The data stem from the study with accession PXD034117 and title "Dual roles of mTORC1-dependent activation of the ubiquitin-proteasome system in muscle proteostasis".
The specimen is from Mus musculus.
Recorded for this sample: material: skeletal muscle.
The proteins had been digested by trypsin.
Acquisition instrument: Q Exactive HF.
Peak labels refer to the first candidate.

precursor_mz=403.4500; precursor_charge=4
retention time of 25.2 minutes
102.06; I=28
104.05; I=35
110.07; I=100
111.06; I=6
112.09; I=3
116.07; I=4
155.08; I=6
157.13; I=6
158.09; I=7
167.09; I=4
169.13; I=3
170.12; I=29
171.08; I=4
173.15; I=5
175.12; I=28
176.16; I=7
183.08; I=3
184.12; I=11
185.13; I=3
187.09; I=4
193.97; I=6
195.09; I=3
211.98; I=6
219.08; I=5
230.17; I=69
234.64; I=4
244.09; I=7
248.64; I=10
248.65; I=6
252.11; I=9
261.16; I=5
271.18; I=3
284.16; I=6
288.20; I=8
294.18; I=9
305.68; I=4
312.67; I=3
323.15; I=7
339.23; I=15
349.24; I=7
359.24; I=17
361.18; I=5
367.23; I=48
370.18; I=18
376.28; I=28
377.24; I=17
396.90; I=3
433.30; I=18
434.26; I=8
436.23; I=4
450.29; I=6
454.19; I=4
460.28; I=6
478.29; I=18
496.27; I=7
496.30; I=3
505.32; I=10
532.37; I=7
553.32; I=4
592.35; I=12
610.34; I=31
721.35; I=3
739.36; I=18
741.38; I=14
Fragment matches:
m/z 102.06: immonium E
m/z 104.05: immonium M
m/z 110.07: immonium H
m/z 112.09: immonium R-NH3
m/z 157.13: int(AI-CO)
m/z 158.09: y1-NH3
m/z 167.09: int(GH-CO)
m/z 175.12: y1
m/z 184.12: b1^2+
m/z 185.13: int(AI)
m/z 195.09: int(GH)
m/z 230.17: whole tag
m/z 244.09: int(AGD)
m/z 248.64: b2^2+
m/z 248.65: y4^2+
m/z 252.11: int(GGH)
m/z 271.18: y2-NH3
m/z 284.16: b3^2+
m/z 288.20: y2
m/z 305.68: y6^2+
m/z 312.67: b4^2+
m/z 323.15: int(GGHA)
m/z 339.23: a1
m/z 359.24: y3
m/z 361.18: b5-H2O^2+
m/z 367.23: b1
m/z 370.18: b5^2+
m/z 478.29: y4-H2O
m/z 496.30: y4
m/z 553.32: y5
m/z 610.34: y6
m/z 721.35: b5-H2O
m/z 739.36: b5
m/z 741.38: y7
Rank 1: [TMT6plex]-HEAGDMMGGHAIR
Estimated probability: 99%
Modified residues: a TMT 6/10/11-plex tag on the N-terminus
Chemical formula: C63[13C]4H108N21[15N]O20S2
Precursor mass error: +3.3 ppm
Matched intensity: 70%
Neutral mass: 1609.771 Da
Stretches of unproven order: none